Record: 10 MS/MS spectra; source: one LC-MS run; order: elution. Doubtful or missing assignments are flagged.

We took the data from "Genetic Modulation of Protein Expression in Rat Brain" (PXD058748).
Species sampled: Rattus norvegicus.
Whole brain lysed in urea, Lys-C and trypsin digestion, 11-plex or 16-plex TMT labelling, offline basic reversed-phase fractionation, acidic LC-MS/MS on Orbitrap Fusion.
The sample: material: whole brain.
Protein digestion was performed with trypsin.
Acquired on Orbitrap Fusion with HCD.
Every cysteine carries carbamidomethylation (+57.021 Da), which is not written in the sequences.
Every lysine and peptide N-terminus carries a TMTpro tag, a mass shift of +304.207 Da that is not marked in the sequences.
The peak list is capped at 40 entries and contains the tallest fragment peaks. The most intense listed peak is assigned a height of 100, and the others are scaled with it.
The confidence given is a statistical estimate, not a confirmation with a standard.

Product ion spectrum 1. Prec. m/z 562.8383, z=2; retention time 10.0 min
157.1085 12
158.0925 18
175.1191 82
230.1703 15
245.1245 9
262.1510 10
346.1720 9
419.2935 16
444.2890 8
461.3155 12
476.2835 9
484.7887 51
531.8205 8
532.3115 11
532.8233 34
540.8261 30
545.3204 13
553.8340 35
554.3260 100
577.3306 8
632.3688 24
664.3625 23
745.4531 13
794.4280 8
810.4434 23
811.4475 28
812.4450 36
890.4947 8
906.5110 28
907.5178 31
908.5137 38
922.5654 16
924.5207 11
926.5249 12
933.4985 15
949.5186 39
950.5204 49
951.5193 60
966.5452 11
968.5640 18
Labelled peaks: 175.1191 is y1 +R | 262.1510 is y2 +S | 476.2835 is y4 +IT | 577.3306 is y5 +T | 664.3625 is y6 +S | 461.3155 is b1 +R | 157.1085 is y1-H2O | 158.0925 is y1-NH3 | 245.1245 is y2-NH3 | 346.1720 is y3-NH3 | 632.3688 is b3-NH3 | 745.4531 is b4-NH3 | 553.8340 is precursor-H2O 2+ | 554.3260 is precursor-NH3 2+
Peptide: RSTITSR
Assignment confidence: fair
Also possible: RSTLTSR - speculative

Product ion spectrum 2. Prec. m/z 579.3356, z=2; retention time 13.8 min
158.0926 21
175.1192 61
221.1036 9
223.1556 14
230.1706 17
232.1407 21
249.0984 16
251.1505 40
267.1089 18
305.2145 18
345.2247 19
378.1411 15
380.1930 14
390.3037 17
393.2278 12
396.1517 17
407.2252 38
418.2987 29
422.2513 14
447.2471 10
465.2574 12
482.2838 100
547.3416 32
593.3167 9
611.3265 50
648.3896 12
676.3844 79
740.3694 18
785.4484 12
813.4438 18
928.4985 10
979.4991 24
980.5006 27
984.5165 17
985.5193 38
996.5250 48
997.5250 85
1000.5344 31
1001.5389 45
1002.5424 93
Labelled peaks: 175.1192 is y1 +R | 232.1407 is y2 +G | 345.2247 is y3 +L | 482.2838 is y4 +H | 611.3265 is y5 +E | 740.3694 is y6 +E | 418.2987 is b1 +L | 547.3416 is b2 +E | 676.3844 is b3 +E | 813.4438 is b4 +H | 407.2252 is b4 2+ | 158.0926 is y1-NH3 | 465.2574 is y4-NH3 | 593.3167 is y5-H2O | 390.3037 is a1 | 648.3896 is a3 | 785.4484 is a4 | 223.1556 is internal-HL-CO | 249.0984 is internal-EH-H2O | 251.1505 is internal-HL | 267.1089 is internal-EH | 378.1411 is internal-EEH-H2O | 380.1930 is internal-EHL | 396.1517 is internal-EEH | 305.2145 is whole tag
Peptide: LEEHLGR
Assignment confidence: good
Also possible: none
PTMs: only the fixed ones
Theoretical neutral mass: 1156.6525 Da

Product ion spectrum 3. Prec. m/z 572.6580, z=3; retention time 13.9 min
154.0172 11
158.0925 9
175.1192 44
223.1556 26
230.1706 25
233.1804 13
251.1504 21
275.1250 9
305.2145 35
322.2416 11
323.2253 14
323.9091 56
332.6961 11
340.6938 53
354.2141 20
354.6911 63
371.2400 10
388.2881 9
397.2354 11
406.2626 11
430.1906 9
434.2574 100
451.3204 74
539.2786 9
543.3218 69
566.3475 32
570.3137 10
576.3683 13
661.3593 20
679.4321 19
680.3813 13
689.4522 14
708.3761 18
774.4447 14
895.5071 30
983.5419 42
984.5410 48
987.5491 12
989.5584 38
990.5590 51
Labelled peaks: 451.3204 is y1 +K | 566.3475 is y2 +D | 679.4321 is y3 +L | 895.5071 is y5 +TD | 434.2574 is b1 +E | 708.3761 is b3 +HH | 354.6911 is b3 2+ | 406.2626 is a1 | 543.3218 is a2 | 680.3813 is a3 | 305.2145 is whole tag
Peptide: EHHITDLDK
Assignment confidence: good
Also possible: none
PTMs: only the fixed ones
Theoretical neutral mass: 1714.9499 Da

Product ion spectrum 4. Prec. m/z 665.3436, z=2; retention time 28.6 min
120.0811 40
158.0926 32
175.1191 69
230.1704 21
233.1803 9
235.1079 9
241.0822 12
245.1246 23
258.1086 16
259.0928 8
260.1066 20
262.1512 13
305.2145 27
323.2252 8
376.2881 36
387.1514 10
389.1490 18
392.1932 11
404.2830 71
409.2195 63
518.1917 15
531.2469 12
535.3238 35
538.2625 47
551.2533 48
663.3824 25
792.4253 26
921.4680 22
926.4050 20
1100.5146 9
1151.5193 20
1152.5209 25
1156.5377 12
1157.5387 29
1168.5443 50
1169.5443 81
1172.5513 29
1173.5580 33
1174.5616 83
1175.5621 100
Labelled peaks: 175.1191 is y1 +R | 538.2625 is y4 +TFD | 926.4050 is y7 +MEQ | 404.2830 is b1 +V | 535.3238 is b2 +M | 792.4253 is b4 +EQ | 158.0926 is y1-NH3 | 376.2881 is a1 | 389.1490 is internal-MEQ | 120.0811 is immonium F | 305.2145 is whole tag
Peptide: VMEQTFDR
Assignment confidence: tentative
Also possible: none

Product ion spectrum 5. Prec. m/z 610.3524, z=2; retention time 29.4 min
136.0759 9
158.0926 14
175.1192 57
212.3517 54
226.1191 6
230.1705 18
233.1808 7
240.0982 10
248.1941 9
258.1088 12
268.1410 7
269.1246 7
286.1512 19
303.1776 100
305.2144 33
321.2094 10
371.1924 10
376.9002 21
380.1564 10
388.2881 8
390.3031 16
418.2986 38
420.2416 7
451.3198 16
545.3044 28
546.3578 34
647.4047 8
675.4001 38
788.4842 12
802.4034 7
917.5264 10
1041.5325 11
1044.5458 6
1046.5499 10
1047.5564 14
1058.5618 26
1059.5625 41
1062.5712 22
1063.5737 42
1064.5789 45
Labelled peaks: 175.1192 is y1 +R | 303.1776 is y2 +Q | 545.3044 is y4 +LE | 802.4034 is y6 +QE | 418.2986 is b1 +L | 546.3578 is b2 +Q | 675.4001 is b3 +E | 788.4842 is b4 +L | 917.5264 is b5 +E | 158.0926 is y1-NH3 | 286.1512 is y2-NH3 | 390.3031 is a1 | 647.4047 is a3 | 240.0982 is internal-QE-H2O | 258.1088 is internal-QE | 371.1924 is internal-QEL | 305.2144 is whole tag
Peptide: LQELEQR
Assignment confidence: good
Also possible: none
PTMs: only the fixed ones
Theoretical neutral mass: 1218.6893 Da

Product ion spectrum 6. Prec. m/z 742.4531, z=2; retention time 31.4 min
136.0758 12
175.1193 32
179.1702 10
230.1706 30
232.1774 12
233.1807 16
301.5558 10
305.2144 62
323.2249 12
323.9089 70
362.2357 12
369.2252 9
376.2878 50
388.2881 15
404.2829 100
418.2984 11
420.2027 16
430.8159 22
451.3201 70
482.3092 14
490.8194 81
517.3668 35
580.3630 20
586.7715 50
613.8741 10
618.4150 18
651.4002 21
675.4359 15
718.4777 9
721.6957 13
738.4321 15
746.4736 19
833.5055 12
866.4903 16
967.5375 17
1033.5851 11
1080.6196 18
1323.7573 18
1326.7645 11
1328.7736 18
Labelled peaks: 451.3201 is y1 +K | 580.3630 is y2 +E | 651.4002 is y3 +A | 967.5375 is y5 +RC | 1080.6196 is y6 +L | 404.2829 is b1 +V | 517.3668 is b2 +L | 833.5055 is b4 +RC | 1033.5851 is b6 +AE | 376.2878 is a1 | 305.2144 is whole tag
Peptide: VLRCAEK
Assignment confidence: fair
Also possible: none

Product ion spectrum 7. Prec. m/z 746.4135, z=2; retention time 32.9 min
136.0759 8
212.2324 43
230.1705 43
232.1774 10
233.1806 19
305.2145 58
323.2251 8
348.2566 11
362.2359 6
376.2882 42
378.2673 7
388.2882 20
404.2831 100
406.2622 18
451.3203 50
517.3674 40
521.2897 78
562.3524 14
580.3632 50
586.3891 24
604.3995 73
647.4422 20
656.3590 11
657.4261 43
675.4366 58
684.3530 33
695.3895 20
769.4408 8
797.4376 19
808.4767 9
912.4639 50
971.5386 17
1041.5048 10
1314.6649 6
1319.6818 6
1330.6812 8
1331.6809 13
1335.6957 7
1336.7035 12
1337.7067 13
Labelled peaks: 451.3203 is y1 +K | 580.3632 is y2 +E | 695.3895 is y3 +D | 971.5386 is y5 +IY | 521.2897 is b2 +ES | 797.4376 is b4 +IY | 912.4639 is b5 +D | 1041.5048 is b6 +E | 562.3524 is y2-H2O | 406.2622 is a1 | 769.4408 is a4 | 136.0759 is immonium Y | 305.2145 is whole tag
Peptide: ESIYDEK
Assignment confidence: speculative
Also possible: ESYIDEK - speculative

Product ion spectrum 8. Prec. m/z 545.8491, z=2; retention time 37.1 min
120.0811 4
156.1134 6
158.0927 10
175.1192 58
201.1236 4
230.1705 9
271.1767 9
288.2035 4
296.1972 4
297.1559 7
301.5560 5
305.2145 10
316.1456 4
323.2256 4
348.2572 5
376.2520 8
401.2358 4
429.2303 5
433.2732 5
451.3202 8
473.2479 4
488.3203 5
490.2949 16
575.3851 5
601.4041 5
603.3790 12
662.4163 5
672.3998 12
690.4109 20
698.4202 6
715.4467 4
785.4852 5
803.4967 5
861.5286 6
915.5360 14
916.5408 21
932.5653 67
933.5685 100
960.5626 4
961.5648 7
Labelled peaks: 175.1192 is y1 +R | 288.2035 is y2 +L | 488.3203 is y4 +SL | 601.4041 is y5 +L | 715.4467 is y6 +N | 376.2520 is b1 +A | 490.2949 is b2 +N | 603.3790 is b3 +L | 690.4109 is b4 +S | 803.4967 is b5 +L | 158.0927 is y1-NH3 | 271.1767 is y2-NH3 | 698.4202 is y6-NH3 | 672.3998 is b4-H2O | 785.4852 is b5-H2O | 348.2572 is a1 | 575.3851 is a3 | 662.4163 is a4 | 305.2145 is whole tag
Peptide: ANLSLLR
Assignment confidence: good
Also possible: none
PTMs: only the fixed ones
Theoretical neutral mass: 1089.6831 Da

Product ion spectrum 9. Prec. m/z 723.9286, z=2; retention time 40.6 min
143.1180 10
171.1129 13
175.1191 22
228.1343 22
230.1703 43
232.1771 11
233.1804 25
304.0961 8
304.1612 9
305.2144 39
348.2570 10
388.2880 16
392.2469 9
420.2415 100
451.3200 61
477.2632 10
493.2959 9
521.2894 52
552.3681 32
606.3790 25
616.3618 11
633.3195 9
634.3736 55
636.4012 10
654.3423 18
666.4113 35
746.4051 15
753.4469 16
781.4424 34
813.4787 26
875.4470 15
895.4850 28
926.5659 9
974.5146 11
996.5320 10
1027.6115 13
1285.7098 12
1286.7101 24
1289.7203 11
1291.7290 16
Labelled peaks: 451.3200 is y1 +K | 552.3681 is y2 +T | 1027.6115 is y6 | 420.2415 is b1 +D | 654.3423 is b3 +SF | 895.4850 is b5 +IQ | 996.5320 is b6 +T | 392.2469 is a1 | 305.2144 is whole tag
Peptide: DSFIQTK
Assignment confidence: tentative
Also possible: none

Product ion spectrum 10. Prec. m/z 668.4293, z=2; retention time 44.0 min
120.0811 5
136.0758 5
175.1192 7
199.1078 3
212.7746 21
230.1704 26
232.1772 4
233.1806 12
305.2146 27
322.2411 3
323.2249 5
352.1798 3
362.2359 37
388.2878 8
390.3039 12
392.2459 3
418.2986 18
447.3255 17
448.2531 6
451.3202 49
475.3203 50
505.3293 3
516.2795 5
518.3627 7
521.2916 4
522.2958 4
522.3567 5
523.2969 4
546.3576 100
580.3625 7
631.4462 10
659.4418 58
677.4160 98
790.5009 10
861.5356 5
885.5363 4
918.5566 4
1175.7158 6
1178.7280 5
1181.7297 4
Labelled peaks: 451.3202 is y1 +K | 580.3625 is y2 +E | 677.4160 is y3 +P | 790.5009 is y4 +L | 861.5356 is y5 +A | 362.2359 is b1 +G | 475.3203 is b2 +I | 546.3576 is b3 +A | 659.4418 is b4 +L | 885.5363 is b6 +PE | 447.3255 is a2 | 518.3627 is a3 | 631.4462 is a4 | 305.2146 is whole tag
Peptide: GIALPEK
Assignment confidence: good
Also possible: none
PTMs: only the fixed ones
Theoretical neutral mass: 1334.8419 Da